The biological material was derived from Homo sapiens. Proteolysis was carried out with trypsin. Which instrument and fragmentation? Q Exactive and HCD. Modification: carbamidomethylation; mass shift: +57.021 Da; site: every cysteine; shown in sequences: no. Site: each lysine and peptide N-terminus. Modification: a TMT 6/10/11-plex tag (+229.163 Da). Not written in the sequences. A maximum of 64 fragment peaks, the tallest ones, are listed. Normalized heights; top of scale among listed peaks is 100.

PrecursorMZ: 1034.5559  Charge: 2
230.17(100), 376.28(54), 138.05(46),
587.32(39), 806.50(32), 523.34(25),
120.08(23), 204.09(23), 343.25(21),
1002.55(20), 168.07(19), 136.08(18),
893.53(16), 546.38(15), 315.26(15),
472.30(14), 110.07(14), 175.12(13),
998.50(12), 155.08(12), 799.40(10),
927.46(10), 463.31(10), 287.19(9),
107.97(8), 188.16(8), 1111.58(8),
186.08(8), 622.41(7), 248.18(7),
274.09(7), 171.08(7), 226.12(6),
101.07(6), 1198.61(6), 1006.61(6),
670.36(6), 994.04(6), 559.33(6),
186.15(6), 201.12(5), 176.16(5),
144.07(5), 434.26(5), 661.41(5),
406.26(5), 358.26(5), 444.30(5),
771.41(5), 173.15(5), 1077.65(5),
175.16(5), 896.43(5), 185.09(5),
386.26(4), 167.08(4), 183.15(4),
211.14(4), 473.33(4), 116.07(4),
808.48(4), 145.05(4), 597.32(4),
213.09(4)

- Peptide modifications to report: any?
  Yes, this peptide carries oxidation on M4.

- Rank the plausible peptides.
  LEDM[Oxidation]EQALSPSVFK (secure, 99%)

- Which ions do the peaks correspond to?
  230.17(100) [whole tag], 376.28(54) [y1], 138.05(46) [unknown],
587.32(39) [b3], 806.50(32) [y5], 523.34(25) [y2],
120.08(23) [imm F], 204.09(23) [unknown], 343.25(21) [b1],
1002.55(20) [prec-CH4SO++], 168.07(19) [unknown], 136.08(18) [unknown],
893.53(16) [y6], 546.38(15) [unknown], 315.26(15) [a1],
472.30(14) [b2], 110.07(14) [unknown], 175.12(13) [unknown],
998.50(12) [b7-CH4SO], 155.08(12) [unknown], 799.40(10) [b5-CH4SO],
927.46(10) [b6-CH4SO], 463.31(10) [unknown], 287.19(9) [unknown],
107.97(8) [unknown], 188.16(8) [unknown], 1111.58(8) [b8-CH4SO],
186.08(8) [unknown], 622.41(7) [y3], 248.18(7) [unknown],
274.09(7) [unknown], 171.08(7) [unknown], 226.12(6) [unknown],
101.07(6) [imm Q], 1198.61(6) [b9-CH4SO], 1006.61(6) [y7],
670.36(6) [b4-CH4SO], 994.04(6) [unknown], 559.33(6) [a3],
186.15(6) [unknown], 201.12(5) [unknown], 176.16(5) [unknown],
144.07(5) [unknown], 434.26(5) [unknown], 661.41(5) [unknown],
406.26(5) [unknown], 358.26(5) [y1-H2O], 444.30(5) [a2],
771.41(5) [unknown], 173.15(5) [unknown], 1077.65(5) [y8],
175.16(5) [unknown], 896.43(5) [unknown], 185.09(5) [unknown],
386.26(4) [unknown], 167.08(4) [unknown], 183.15(4) [unknown],
211.14(4) [unknown], 473.33(4) [unknown], 116.07(4) [unknown],
808.48(4) [unknown], 145.05(4) [unknown], 597.32(4) [unknown],
213.09(4) [unknown]